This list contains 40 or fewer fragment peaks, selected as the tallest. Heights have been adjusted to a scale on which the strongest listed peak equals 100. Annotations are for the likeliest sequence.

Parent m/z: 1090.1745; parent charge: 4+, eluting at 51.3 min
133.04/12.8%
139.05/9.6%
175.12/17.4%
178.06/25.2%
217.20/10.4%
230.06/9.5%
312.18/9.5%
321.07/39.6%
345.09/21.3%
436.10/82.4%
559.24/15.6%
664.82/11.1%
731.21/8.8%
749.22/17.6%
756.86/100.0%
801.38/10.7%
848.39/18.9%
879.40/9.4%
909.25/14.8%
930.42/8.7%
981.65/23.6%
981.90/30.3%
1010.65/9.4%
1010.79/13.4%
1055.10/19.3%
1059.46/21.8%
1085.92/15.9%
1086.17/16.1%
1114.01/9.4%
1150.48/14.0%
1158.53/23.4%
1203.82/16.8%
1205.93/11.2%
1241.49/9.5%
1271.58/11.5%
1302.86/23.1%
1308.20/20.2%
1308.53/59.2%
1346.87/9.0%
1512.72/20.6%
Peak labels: y1 (175.12), y2 (312.18), y4 (559.24), y5 (801.38), y6 (930.42), y7 (1059.46), y8 (1158.53), y10 2+ (664.82), y12 (1512.72), y12 2+ (756.86), y21 2+ (1271.58), y26 3+ (1055.10), y29 3+ (1150.48), y30 3+ (1203.82), y33 3+ (1308.20), b2 (321.07), b3 (436.10), b6 (749.22), b7 (909.25), b6-H2O (731.21), a1 (133.04), parent-NH3 4+ (1085.92), parent-NH3 4+ isotope (1086.17), y33 3+ isotope (1308.53)
Candidates, best first: {"C[+57.0215]C[+57.0215]DPSEC[+57.0215]GQTGC[+57.0215]EC[+57.0215]DC[+57.0215]RPVSADEDPSGIVEEK[+114.0429]SC[+57.0215]HR": "90%"}
Calculated monoisotopic mass: 4356.6599 Da
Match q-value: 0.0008
From protein: Permease of the major facilitator superfamily (A0A0F7SZ40)
Taxon: Phaffia rhodozyma
Precursor neutral mass: 4356.669 Da

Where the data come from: Species of origin: Phaffia rhodozyma. Experimental condition: strain: CBS 6938; genotype: wild type; material: cells; time: 12 h culture; extract: K-ε-GG ubiquitin remnant peptide enrichment. Peptides were produced with trypsin as the protease. Recorded with HCD fragmentation (instrument: Q Exactive HF-X).